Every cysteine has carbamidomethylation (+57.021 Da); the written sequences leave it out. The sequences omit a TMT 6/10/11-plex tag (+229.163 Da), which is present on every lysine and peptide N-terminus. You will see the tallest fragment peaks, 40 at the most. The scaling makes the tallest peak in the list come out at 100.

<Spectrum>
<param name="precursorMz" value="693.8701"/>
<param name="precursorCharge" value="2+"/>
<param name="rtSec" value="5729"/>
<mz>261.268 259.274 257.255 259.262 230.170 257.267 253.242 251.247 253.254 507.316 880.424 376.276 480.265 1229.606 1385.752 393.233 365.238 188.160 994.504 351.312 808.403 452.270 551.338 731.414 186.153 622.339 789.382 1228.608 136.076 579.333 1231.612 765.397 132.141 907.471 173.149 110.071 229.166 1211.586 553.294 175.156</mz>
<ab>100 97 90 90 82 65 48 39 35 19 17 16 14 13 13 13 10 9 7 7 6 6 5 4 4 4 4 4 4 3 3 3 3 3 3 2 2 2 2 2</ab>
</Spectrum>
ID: YSVN[+0.9840]ADMK
Confidence in the match: 0.90
Other possibilities: n/a
Modified residues: deamidation on N4 | Elemental formula: C55[13C]8H101N11[15N]2O19S | Theoretical neutral mass: 1385.7266 Da | Precursor mass error: -0.7 ppm | Backbone bonds with an ion: 6 of 7
Fragment annotation:
y1+	376.276
y2+	507.316
y3+	622.339
y5+	808.403
y6+	907.471
y7+	994.504
b1+	393.233
b2+	480.265
b3+	579.333
b5+	765.397
b6+	880.424
a1+	365.238
a2+	452.270
a3+	551.338
imm. Y	136.076
cleaved tag	230.170

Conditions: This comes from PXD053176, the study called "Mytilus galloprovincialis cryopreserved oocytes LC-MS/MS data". organism=Mytilus galloprovincialis. Recorded for this sample: material: oocytes; multiplexed conditions: seawater control, DMSO 1.5 M, ethylene glycol 1.5 M, each cryoprotectant with flash freezing or monitored slow freezing; fraction: 3. Proteins were subjected to digestion with trypsin. Instrument of acquisition: LTQ Orbitrap Elite.